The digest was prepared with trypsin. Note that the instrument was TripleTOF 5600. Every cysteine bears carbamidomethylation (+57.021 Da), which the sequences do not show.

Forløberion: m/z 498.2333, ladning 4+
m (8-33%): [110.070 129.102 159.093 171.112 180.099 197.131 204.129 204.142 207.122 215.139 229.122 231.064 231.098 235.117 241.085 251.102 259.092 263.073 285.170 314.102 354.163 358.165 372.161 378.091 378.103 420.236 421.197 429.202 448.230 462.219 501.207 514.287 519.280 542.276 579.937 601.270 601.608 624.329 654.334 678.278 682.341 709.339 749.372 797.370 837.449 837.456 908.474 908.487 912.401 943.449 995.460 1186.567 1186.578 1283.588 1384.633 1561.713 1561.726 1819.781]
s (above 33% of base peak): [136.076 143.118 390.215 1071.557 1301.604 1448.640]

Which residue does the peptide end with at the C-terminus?
Lysine, K.

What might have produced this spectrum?
AVEEIM(ox)DDYAGRPHWGK (99%)

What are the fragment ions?
- y3, 390.22
- y5, 624.33
- y7, 837.45
- y8, 908.49
- y9, 1071.56
- y10, 1186.58
- y11, 1301.60
- y12, 1448.64
- y13, 1561.73
- b2, 171.11
- b4, 429.20
- b5, 542.28
- y1-H2O, 129.10
- y11-H2O, 1283.59
- y12-CH4SO, 1384.63
- a2, 143.12
- a5, 514.29
- precursor++, 995.46
- DD internal, 231.06
- EE-CO internal, 231.10
- EE internal, 259.09
- AGR internal, 285.17
- PHW internal, 421.20
- YAGR internal, 448.23
- imm. H, 110.07
- imm. Y, 136.08
- imm. W, 159.09